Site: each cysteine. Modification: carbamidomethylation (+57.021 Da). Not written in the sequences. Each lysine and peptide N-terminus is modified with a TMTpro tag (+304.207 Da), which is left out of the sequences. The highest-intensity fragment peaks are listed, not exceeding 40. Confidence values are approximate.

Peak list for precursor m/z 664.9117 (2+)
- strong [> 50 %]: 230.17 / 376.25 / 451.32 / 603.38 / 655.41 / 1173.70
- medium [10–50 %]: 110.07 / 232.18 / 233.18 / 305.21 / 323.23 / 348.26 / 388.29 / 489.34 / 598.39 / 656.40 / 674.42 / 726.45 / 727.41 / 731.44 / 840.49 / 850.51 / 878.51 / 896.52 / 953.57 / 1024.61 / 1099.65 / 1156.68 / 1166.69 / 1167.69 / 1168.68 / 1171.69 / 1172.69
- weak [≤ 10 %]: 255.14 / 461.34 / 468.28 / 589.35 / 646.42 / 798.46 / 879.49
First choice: ALNAGFK - firm
Mods: only the fixed ones
Chemical formula: C49[13C]14H103N11[15N]4O15
Calculated mass: 1327.8109 Da
Error: -1.6 ppm
Cleavages seen: 6 of 6
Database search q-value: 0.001
Protein match: Glial fibrillary acidic protein (GFAP, P14136)
Protein positions: 57-63
Protein's organism: Homo sapiens
Observed mass: 1327.809 Da
Order not fixed by the main ion series: none
What each peak is: [(451.32, "y_1"), (598.39, "y_2"), (655.41, "y_3"), (726.45, "y_4"), (840.49, "y_5"), (953.57, "y_6"), (376.25, "b_1"), (489.34, "b_2"), (603.38, "b_3"), (674.42, "b_4"), (731.44, "b_5"), (878.51, "b_6"), (348.26, "a_1"), (461.34, "a_2"), (646.42, "a_4"), (850.51, "a_6"), (656.40, "p-NH3^2+"), (305.21, "whole tag")]

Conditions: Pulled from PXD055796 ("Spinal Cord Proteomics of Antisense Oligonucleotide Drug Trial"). The material is from Homo sapiens. Recorded for this sample: run type: fraction series; material: spinal cord tissue; extract: high-pH reversed-phase peptide fraction; fraction: 24. The protease here was trypsin. These are HCD spectra acquired on Orbitrap Astral.